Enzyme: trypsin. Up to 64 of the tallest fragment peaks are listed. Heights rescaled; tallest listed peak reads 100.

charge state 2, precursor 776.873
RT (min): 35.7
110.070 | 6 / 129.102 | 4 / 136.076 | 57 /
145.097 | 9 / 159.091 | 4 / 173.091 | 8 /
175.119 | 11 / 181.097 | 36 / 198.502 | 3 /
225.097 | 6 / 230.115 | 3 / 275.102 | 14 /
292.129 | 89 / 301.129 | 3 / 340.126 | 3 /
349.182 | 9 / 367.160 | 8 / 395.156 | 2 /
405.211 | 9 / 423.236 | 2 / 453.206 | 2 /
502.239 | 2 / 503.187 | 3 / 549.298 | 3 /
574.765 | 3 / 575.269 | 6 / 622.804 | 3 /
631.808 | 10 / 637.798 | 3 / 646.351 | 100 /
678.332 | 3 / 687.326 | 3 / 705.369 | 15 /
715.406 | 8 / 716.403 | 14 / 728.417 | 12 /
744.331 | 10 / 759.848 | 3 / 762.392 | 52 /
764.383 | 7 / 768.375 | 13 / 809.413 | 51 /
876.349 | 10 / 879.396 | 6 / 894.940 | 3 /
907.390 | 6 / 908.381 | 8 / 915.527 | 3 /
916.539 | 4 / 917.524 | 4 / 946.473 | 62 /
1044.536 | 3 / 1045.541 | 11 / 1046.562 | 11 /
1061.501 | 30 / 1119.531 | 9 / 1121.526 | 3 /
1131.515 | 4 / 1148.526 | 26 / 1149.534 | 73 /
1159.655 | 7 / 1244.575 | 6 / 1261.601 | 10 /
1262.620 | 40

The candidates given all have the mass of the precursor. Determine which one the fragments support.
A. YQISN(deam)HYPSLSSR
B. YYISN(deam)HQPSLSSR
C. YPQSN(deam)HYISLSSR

A; YQISN(deam)HYPSLSSR.

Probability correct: 0.99
Ions assigned:
m/z 110.070: Imm-H
m/z 136.076: Imm-Y
m/z 175.119: y1
m/z 275.102: b2-17
m/z 292.129: b2
m/z 301.129: int HY
m/z 340.126: int SN(deam)H
m/z 349.182: y3
m/z 405.211: b3
m/z 453.206: int ISN(deam)H
m/z 503.187: int SN(deam)HY
m/z 549.298: y5
m/z 574.765: y10^2+
m/z 622.804: y11-17^2+
m/z 646.351: y6
m/z 744.331: b6
m/z 809.413: y7
m/z 879.396: a7
m/z 907.390: b7
m/z 946.473: y8
m/z 1061.501: y9
m/z 1131.515: y10-17
m/z 1148.526: y10
m/z 1244.575: y11-17
m/z 1261.601: y11